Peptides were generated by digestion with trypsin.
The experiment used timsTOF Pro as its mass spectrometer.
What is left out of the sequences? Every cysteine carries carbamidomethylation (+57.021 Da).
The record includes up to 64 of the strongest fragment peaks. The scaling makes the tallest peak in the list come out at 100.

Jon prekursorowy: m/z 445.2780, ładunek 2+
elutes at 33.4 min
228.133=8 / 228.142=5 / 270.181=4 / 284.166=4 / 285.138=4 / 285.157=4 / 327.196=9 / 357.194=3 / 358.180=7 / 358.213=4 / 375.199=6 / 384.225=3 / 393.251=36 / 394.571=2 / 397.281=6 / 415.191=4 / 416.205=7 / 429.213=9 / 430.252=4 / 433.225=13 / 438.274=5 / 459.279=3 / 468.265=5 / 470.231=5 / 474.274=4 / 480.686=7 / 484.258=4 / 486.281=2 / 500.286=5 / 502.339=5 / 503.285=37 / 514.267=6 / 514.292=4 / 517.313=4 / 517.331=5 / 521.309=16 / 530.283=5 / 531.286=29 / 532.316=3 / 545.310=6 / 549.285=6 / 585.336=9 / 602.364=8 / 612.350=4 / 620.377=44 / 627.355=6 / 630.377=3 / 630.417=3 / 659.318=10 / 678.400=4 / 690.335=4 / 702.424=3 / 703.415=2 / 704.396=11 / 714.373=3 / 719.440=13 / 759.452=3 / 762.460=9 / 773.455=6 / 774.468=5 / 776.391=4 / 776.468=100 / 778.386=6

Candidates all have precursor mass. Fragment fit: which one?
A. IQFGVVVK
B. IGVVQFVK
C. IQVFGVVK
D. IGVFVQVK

B; IGVVQFVK.

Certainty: 99%
Annotation: {"270.181": "b3", "384.225": "int. GVVQ", "393.251": "y3", "474.274": "int. VVQF", "521.309": "y4", "620.377": "y5", "627.355": "b6-17", "702.424": "y6-17", "719.440": "y6", "776.468": "y7"}